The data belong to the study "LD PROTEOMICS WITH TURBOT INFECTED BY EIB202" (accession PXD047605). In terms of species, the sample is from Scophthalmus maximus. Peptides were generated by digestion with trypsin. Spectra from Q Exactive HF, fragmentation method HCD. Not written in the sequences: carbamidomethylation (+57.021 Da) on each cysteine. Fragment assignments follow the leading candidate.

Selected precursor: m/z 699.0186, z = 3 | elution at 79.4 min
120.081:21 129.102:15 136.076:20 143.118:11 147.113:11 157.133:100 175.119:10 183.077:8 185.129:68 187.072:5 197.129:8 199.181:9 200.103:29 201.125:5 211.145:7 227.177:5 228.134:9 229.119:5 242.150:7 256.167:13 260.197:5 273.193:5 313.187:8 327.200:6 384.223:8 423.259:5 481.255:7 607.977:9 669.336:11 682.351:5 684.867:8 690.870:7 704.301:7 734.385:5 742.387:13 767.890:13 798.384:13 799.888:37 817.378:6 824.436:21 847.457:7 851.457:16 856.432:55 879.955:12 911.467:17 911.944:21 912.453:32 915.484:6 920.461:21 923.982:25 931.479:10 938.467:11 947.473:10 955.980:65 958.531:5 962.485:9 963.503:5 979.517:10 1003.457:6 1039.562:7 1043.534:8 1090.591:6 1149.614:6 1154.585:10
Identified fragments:
- y1+ +K, 147.113
- y2+ +L, 260.197
- y3+ +Y, 423.259
- y7+, 851.457
- y8+ +Q, 979.517
- y10+ +GL, 1149.614
- b2+ +AD, 187.072
- b6+, 704.301
- b7+ +I, 817.378
- b9+ +EG, 1003.457
- y1-H2O+, 129.102
- y8-NH3+, 962.485
- y8-H2O++, 481.255
- imm Y, 136.076
Candidate: ADLEM(+15.99)QIEGLQDELAYLK, 90%
Calculated mass: 2094.0191 Da
Precursor error: +7.1 ppm
Measured neutral mass: 2094.034 Da
Order taken from the database: A1-D2, L3-Q6, D12-A15
Probable co-eluting peptide: ALAQLDDTLDKLESM(+15.99)FLR, charge 3, m/z 699.03; its peaks: y1+ 175.119, b2+ 185.129, b3+ 256.167, b4+ 384.223, y5+ 669.336, y6+ 798.384, y7+ 911.467, y8+ 1039.562, y9+ 1154.585